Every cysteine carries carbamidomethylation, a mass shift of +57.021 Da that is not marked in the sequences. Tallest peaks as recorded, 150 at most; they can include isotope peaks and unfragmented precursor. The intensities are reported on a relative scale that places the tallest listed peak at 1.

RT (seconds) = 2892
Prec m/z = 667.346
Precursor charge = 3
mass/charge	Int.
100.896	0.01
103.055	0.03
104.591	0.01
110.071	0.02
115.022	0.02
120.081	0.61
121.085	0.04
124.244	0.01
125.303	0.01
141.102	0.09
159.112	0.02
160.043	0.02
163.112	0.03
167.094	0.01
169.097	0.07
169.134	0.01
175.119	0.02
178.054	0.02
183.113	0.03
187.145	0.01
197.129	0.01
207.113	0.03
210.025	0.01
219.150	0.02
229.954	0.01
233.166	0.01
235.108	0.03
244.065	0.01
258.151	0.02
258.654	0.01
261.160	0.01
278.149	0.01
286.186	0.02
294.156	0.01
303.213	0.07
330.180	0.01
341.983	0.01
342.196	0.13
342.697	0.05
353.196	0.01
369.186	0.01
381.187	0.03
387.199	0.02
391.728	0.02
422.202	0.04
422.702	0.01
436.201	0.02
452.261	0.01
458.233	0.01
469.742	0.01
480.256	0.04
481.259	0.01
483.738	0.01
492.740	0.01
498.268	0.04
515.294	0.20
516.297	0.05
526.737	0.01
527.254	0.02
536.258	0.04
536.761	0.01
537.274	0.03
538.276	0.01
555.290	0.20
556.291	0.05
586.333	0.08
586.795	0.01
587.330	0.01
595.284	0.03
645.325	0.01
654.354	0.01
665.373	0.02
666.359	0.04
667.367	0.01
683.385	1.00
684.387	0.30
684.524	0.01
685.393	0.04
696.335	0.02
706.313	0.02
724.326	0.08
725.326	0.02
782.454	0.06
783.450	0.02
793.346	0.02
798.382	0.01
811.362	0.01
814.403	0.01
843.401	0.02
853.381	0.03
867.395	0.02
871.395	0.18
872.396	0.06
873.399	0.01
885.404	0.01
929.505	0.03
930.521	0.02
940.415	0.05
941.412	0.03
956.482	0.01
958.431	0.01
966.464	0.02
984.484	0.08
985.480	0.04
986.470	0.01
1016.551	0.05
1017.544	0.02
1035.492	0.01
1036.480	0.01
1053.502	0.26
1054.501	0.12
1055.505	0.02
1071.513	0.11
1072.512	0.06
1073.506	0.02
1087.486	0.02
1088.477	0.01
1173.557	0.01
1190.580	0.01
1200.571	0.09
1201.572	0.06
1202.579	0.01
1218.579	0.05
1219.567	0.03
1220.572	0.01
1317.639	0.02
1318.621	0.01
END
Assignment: SVGHVDEFLSFVPAPDRK
Estimated probability: 0.99
Other possibilities: -
Modifications: none
Monoisotopic mass: 1999.0163 Da
Intensity explained: 79%
Cleavages seen: 12 of 17
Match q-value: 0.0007
From protein: Protein-arginine deiminase type-4 (PADI4, Q9UM07)
Position in protein: 468-485
Precursor neutral mass: 1999.016 Da
Peptide ends: one end was not made by the enzyme
Fragment ions: 110.071: imm H, 120.081: imm F, 121.085: imm F isotope, 159.112: a2+, 169.097: b2-H2O+, 169.134: internal VP-CO, 197.129: internal VP, 207.113: internal SF-CO, 233.166: internal FL-CO, 235.108: internal SF, 258.151: y4++, 258.654: y4++ isotope, 261.160: internal FL, 286.186: y2-NH3+, 294.156: internal VGH, 303.213: y2+, 342.196: y6++, 342.697: y6++ isotope, 369.186: internal PDR, 381.187: b4+, 391.728: y7++, 436.201: b8++, 452.261: a5+, 480.256: b5+, 481.259: b5+ isotope, 483.738: b9-H2O++, 492.740: b9++, 498.268: y4-NH3+, 515.294: y4+, 516.297: y4+ isotope, 527.254: b10-H2O++, 536.258: b10++, 536.761: b10++ isotope, 537.274: internal PAPDR, 538.276: internal PAPDR isotope, 586.333: y5+, 595.284: b6+, 665.373: y6-H2O+, 683.385: y6+, 684.387: y6+ isotope, 685.393: y6+ 2nd isotope, 696.335: a7+, 706.313: b7-H2O+, 724.326: b7+, 725.326: b7+ isotope, 782.454: y7+, 843.401: a8+, 853.381: b8-H2O+, 871.395: b8+, 872.396: b8+ isotope, 873.399: b8+ 2nd isotope, 956.482: a9+, 966.464: b9-H2O+, 984.484: b9+, 985.480: b9+ isotope, 1016.551: y9+, 1053.502: b10-H2O+, 1054.501: b10-H2O+ isotope, 1055.505: b10-H2O+ 2nd isotope, 1071.513: b10+, 1072.512: b10+ isotope, 1073.506: b10+ 2nd isotope, 1190.580: a11+, 1200.571: b11-H2O+, 1201.572: b11-H2O+ isotope, 1202.579: b11-H2O+ 2nd isotope, 1218.579: b11+, 1317.639: b12+

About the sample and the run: Protease for the digest: trypsin. Fragment spectra were generated by HCD and measured on Q Exactive.